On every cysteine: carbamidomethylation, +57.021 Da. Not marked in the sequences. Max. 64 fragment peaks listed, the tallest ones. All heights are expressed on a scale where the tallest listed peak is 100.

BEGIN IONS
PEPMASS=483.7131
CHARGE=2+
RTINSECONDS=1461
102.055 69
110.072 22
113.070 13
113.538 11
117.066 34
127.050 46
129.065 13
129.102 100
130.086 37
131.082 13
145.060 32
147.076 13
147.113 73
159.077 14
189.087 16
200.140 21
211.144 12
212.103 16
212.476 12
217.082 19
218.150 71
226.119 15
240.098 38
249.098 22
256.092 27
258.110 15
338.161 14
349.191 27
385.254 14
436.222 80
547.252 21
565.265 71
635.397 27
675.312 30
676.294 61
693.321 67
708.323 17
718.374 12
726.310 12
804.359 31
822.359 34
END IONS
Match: GSEQESMAK
Estimated confidence: 0.99
PTMs: none
Molecular formula: C37H63N11O17S
Matched intensity: 80%
Cleavages seen: 7 of 8
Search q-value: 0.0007
Identified fragments: Imm-E 102.055; a2 117.066; b2-H2O 127.050; y1-H2O 129.102; y1-NH3 130.086; b2 145.060; y1 147.113; int(SE-CO) 189.087; y2-H2O 200.140; int(SE) 217.082; y2 218.150; int(EQ-H2O) 240.098; b3-H2O 256.092; int(EQ) 258.110; y6-H2O++ 338.161; y3 349.191; y4 436.222; y5-H2O 547.252; y5 565.265; y6-H2O 675.312; y6-NH3 676.294; y6 693.321; y7-H2O 804.359; y7 822.359

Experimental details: Protease for the digest: trypsin. Data were collected with HCD fragmentation on Q Exactive.